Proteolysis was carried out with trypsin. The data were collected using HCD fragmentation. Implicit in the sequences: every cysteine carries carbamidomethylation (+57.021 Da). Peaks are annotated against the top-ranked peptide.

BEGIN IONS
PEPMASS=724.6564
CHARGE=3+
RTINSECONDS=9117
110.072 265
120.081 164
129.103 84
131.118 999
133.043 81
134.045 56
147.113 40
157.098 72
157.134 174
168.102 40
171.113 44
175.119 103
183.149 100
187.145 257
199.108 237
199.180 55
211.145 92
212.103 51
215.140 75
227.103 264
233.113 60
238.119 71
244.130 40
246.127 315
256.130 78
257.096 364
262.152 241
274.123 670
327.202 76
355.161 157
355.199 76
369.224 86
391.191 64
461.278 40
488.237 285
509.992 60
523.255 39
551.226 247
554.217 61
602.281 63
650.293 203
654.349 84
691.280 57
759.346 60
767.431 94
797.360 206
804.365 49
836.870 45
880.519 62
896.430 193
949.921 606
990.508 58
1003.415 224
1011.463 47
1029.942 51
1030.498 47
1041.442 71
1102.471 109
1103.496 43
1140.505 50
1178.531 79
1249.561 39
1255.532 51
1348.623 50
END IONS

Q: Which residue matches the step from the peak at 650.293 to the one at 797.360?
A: Spacing 147.067 -> phenylalanine (F), residue mass 147.068.

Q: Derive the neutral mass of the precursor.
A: Neutral mass: 2170.947 Da; formula: (m/z − 1.00728) × 3.

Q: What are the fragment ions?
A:
ion	m/z
y(1) +R	175.119
y(2) +S	262.152
y(3) +E	391.191
y(4) +C	551.226
y(5) +V	650.293
y(6) +F	797.360
y(7) +V	896.430
y(8) +D	1011.463
y(9) +E	1140.505
y(10) +D	1255.532
y(13)^2 +NFR	836.870
y(15)^2 +PE	949.921
y(16)^2 +C	1029.942
b(2) +LC	274.123
a(2)	246.127
PENFRD internal	759.346
imm. F	120.081
imm. C(cam)	133.043

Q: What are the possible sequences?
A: LCPENFRDEDVFVCESR
Confidence in the match: 99%
Likely interfering peptide: IPEQSVLLLHACAHNPTGVD (3+, m/z 724.37): y(1) 134.045, b(2) 211.145, y(2) 233.113, y(5) 488.237, y(6) 602.281, b(6) 654.349, b(7) 767.431, b(8) 880.519, y(10) 1041.442